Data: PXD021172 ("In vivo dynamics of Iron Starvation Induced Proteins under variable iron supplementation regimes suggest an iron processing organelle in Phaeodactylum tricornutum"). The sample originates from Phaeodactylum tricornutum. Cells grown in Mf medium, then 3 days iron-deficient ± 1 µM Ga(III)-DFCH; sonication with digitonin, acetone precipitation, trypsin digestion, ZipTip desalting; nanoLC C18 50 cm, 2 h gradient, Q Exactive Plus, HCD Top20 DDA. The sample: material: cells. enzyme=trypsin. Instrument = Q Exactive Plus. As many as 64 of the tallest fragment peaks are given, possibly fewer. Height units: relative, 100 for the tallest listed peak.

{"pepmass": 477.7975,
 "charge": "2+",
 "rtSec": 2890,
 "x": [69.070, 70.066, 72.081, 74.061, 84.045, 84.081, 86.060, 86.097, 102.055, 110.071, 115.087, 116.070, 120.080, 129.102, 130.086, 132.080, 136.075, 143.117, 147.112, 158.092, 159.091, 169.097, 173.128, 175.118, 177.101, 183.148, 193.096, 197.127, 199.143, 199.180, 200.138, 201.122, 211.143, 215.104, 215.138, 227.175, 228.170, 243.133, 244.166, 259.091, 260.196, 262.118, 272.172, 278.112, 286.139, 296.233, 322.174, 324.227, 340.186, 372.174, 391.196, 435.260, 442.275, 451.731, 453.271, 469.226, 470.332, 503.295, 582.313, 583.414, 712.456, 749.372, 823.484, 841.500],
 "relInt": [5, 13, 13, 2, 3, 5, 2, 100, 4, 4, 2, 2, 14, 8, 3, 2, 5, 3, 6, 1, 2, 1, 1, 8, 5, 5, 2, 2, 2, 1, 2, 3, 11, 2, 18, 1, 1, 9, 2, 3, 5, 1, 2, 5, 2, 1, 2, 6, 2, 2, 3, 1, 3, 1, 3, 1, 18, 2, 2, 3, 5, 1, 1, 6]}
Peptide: IEELPLIK
Match confidence: 0.99
Runners-up: none found
PTMs: none
Precursor mass error: +0.7 ppm
Share of listed intensity explained: 69%
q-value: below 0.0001
Organism: Phaeodactylum tricornutum
Neutral mass: 953.580 Da
Order not shown by the fragments: none
Annotated peaks: y1 147.112; y2 260.196; y4 470.332; y5 583.414; y6 712.456; y7 841.500; b2 243.133; b3 372.174; b5 582.313; y1-H2O 129.102; y1-NH3 130.086; y7-H2O 823.484; a2 215.138; int. LP-CO 183.148; int. LI-CO 199.180; int. LP 211.143; int. LI 227.175; int. EE 259.091; int. ELP-H2O 322.174; int. LPL 324.227; int. ELP 340.186; int. ELPL 453.271; int. EELP 469.226; P immonium 70.066; E-H2O immonium 84.045; K-NH3 immonium 84.081; L/I immonium 86.097; E immonium 102.055